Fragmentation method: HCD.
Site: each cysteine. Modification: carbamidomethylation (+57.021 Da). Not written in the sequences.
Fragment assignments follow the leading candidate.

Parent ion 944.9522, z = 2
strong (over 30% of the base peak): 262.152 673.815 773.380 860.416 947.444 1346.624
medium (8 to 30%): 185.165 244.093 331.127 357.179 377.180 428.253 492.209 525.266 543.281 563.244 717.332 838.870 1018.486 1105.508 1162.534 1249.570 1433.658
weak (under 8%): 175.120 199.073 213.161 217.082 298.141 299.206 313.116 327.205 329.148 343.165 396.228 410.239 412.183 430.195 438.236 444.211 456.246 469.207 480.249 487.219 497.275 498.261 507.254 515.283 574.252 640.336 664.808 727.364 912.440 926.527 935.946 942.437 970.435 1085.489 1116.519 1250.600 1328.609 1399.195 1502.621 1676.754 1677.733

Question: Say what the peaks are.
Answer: 175.120 = y1, 185.165 = a2, 199.073 = int(ES-H2O), 213.161 = b2, 217.082 = int(ES), 244.093 = int(GGE), 262.152 = y2, 327.205 = b4, 329.148 = int(SPSG), 331.127 = int(GGES), 343.165 = int(ASSP), 357.179 = int(LGGE), 377.180 = y3, 428.253 = a5, 438.236 = b5-H2O, 456.246 = b5, 487.219 = int(PSGSAS), 492.209 = y4, 515.283 = a6, 525.266 = b6-H2O, 543.281 = b6, 563.244 = y5, 640.336 = b7, 664.808 = y14-H2O 2+, 673.815 = y14 2+, 717.332 = y15 2+, 727.364 = b8, 773.380 = y7, 838.870 = y18 2+, 860.416 = y8, 935.946 = precursor-H2O 2+, 947.444 = y9, 1018.486 = y10, 1105.508 = y11, 1116.519 = b13, 1162.534 = y12, 1249.570 = y13, 1328.609 = y14-H2O, 1346.624 = y14, 1433.658 = y15, 1676.754 = y18

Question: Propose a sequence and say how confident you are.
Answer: VLGGESPSGSASSPLADDSR
Conf.: 99%

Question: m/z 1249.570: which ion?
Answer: The signal at m/z 1249.570 is annotated y13: the last 13 residues (SGSASSPLADDSR), charge 1+.

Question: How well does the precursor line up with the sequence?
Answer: Using the theoretical m/z of 944.9478, one obtains an error of +4.7 ppm.

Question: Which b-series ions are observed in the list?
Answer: b2, b4, b5, b6, b7, b8 and b13.

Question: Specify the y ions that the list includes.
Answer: y1, y2, y3, y4, y5, y7, y8, y9, y10, y11, y12, y13, y14, y15 and y18.